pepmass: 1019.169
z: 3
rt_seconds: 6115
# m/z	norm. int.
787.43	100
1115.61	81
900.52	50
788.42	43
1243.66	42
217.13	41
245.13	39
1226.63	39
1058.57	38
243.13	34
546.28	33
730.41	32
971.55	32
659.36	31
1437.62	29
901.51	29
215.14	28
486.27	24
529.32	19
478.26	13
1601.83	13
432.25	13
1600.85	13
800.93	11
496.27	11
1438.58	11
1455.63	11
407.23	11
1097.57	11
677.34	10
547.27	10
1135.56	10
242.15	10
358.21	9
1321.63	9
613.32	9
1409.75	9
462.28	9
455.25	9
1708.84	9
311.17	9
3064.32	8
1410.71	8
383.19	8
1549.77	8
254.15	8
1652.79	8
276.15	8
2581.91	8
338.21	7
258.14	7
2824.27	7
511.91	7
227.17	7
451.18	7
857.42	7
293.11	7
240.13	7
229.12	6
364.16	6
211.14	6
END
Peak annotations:
215.14  a_2
217.13  internal PF-28
227.17  internal LL
229.12  internal VE
242.15  internal IQ
243.13  b_2
245.13  internal PF
258.14  y_2-18
276.15  y_2
293.11  internal YE
338.21  b_3-18
358.21  internal PFI
432.25  y_4
451.18  internal SAYE
486.27  y_10(2+)
496.27  b_5-18
546.28  y_5
613.32  y_13-18(2+)
659.36  y_6
677.34  b_6
730.41  y_7
787.43  y_8
800.93  y_16(2+)
900.52  y_9
971.55  y_10
1058.57  y_11
1097.57  y_12-18
1115.61  y_12
1226.63  y_13-17
1243.66  y_13
1437.62  b_13-18
1438.58  b_13-17
1455.63  b_13
1600.85  y_16
Ranking:
1) ELLSAYEFDGDNTPFIQGSALGALNGVEK 99%
Modifications: none | Calculated monoisotopic mass: 3054.4822 Da | Intensity explained: 74% | Bond coverage: 14 of 28 | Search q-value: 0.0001 | Measured neutral mass: 3054.485 Da

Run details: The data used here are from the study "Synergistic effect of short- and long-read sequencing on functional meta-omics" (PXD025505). Recorded for this sample: organism: human gut metagenome; material: feces; clinical group: healthy; extract: protein fraction from sequential DNA/RNA/protein extraction, in-gel tryptic digest. Peptides were produced with trypsin as the protease. Analysis was carried out on Q Exactive HF.